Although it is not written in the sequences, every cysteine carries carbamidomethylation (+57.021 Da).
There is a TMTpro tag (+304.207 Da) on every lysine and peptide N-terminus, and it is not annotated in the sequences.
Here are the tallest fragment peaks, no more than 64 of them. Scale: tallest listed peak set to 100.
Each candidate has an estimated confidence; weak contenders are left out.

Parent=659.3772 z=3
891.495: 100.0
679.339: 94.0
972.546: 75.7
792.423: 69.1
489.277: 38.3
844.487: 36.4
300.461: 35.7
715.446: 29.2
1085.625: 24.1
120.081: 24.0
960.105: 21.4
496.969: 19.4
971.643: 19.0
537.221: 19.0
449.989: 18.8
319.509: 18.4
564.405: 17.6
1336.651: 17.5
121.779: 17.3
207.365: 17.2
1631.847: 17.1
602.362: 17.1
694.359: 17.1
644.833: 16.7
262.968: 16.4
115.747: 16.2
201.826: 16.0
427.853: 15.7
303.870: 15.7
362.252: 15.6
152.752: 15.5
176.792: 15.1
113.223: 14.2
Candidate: CVDLVIQELINTVR, probability 99%
Chemical formula: C80[13C]7H151N21[15N]2O26S
Calculated monoisotopic mass: 1975.1097 Da
Bond coverage: 8 of 13
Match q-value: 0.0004
Source protein: Dynamin-2 (DNM2, A0A9F2QXR2)
Position in protein: 427-440
Organism: Python bivittatus
Order not fixed by the main ion series: C1-D3, N11-R14
Ion assignments:
| m/z | ion |
|---|---|
| 489.277 | y(4)+ |
| 602.362 | y(5)+ |
| 679.339 | b(3)+ |
| 715.446 | y(6)+ |
| 792.423 | b(4)+ |
| 844.487 | y(7)+ |
| 891.495 | b(5)+ |
| 972.546 | y(8)+ |
| 1085.625 | y(9)+ |

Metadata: The sample material stems from Python bivittatus. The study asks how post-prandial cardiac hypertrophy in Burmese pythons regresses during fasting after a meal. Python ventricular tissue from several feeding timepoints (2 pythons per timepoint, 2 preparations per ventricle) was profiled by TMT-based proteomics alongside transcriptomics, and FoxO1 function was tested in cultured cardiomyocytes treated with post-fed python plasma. Experimental condition: material: heart ventricle tissue; mixed: pooled feeding timepoints (TMT multiplex). Cleaved with trypsin. Mass spectrometer: Q Exactive HF-X. Processing: isotope clusters collapsed and converted to charge 1; other peaks left as measured.